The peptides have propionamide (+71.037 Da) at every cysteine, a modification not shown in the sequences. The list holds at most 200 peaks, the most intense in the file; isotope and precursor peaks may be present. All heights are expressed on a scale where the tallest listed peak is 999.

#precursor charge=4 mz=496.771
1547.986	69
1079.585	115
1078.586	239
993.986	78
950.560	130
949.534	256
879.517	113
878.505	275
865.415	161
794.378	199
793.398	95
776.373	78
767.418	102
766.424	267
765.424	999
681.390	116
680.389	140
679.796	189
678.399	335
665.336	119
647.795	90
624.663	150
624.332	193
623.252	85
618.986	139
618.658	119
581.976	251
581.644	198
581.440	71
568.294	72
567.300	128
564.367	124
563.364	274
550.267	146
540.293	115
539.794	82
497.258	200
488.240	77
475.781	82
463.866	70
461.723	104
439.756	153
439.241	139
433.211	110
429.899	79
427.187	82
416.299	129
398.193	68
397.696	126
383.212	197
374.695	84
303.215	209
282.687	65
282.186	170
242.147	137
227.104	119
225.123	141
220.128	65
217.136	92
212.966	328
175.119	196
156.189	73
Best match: IQARPNPEEALSDFLKR
Conf.: secure
Not ruled out: none close
PTMs: none | Elemental formula: C87H142N26O27 | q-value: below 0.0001 | Protein: Dehydrogenase/reductase SDR family member 6 (BDH2, Q3T046) | Protein's organism: Bos taurus | Observed mass: 1983.055 Da | Residues the ladder does not order: A3-N6, P7-E8
Peak assignments: 765.424 = y6, 678.399 = y5, 878.505 = y7, 563.364 = y4, 766.424 = y6 isotope, 949.534 = y8, 581.976 = y15^3 isotope, 1078.586 = y9, 303.215 = y2, 581.644 = y15^3, 383.212 = y6^2, 175.119 = y1, 624.332 = y16^3, 282.186 = y4^2, 439.756 = y7^2, 624.663 = y16^3 isotope, 225.123 = b2-NH3, 680.389 = b6, 439.241 = int. ARPN, 242.147 = b2, 416.299 = y3, 564.367 = y4 isotope, 227.104 = int. PE, 681.390 = b6 isotope, 1079.585 = y9 isotope, 374.695 = y6-NH3^2, 539.794 = y9^2, 776.373 = b14-NH3^2, 282.687 = y4^2 isotope

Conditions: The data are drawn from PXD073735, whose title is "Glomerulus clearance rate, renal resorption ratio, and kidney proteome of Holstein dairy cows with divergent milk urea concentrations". Taxonomy: Bos taurus. Sample details: strain: German Holstein; material: kidney cortex and medulla; medium: total mixed ration, 15% crude protein. Proteolysis: trypsin. Recorded on Q Exactive HF.